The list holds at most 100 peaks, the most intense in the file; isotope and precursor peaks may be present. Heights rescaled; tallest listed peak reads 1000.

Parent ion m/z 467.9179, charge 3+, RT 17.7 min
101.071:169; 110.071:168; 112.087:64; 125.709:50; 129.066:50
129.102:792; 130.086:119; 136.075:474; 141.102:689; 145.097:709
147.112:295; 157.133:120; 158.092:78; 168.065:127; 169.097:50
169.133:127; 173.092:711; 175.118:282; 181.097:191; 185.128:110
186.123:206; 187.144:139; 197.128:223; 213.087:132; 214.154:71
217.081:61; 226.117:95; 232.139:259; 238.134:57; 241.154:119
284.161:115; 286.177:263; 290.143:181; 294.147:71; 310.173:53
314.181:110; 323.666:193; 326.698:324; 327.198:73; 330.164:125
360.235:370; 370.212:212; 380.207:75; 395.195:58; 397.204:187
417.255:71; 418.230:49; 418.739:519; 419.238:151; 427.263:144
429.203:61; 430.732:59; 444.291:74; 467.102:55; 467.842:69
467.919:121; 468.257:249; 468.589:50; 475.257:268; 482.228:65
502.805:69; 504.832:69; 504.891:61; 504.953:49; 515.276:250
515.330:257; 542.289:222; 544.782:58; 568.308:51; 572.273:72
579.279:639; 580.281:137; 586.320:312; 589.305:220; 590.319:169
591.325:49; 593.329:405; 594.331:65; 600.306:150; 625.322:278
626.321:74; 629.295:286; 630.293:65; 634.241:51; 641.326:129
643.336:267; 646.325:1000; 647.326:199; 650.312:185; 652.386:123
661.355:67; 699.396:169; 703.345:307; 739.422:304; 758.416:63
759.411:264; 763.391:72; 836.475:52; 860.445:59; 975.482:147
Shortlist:
1. [Carbamidomethyl]-KQLDTLGNDKGR - 0.60
2. K[Carbamidomethyl]QLDTLGNDKGR - 0.25
Positional isomers that this scan does not fully resolve.
Source protein: Keratin, type II cytoskeletal 4 (KRT4, P19013) | Position in protein: 197-208 | Protein's organism: Homo sapiens | Precursor neutral mass: 1400.732 Da
Peak assignments (top candidate): 646.325 y(6), 360.235 y(3), 629.295 y(6)-NH3, 175.118 y(1), 625.322 b(5)-H2O, 475.257 y(4), 643.336 b(5), 759.411 y(7), 232.139 y(2), 542.289 b(4), 589.305 y(5), 186.123 b(1), 647.326 y(6) M+1, 323.666 y(6) 2+, 101.071 immonium Q, 600.306 y(11)-NH3 2+, 975.482 y(9), 427.263 b(3), 330.164 int. LDT, 467.919 parent 3+, 314.181 b(2), 158.092 y(1)-NH3, 380.207 y(7) 2+, 626.321 b(5)-H2O M+1, 572.273 y(5)-NH3, 630.293 y(6)-NH3 M+1, 112.087 immonium R-NH3, 430.732 y(8) 2+, 860.445 y(8), 544.782 y(10) 2+, 238.134 y(4) 2+

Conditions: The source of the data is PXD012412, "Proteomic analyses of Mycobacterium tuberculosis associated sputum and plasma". Species listed for the study: Mycobacterium tuberculosis and Homo sapiens. The sample: extract: FASP tryptic digest. Cleavage enzyme: trypsin. Data were collected with HCD fragmentation on Q Exactive.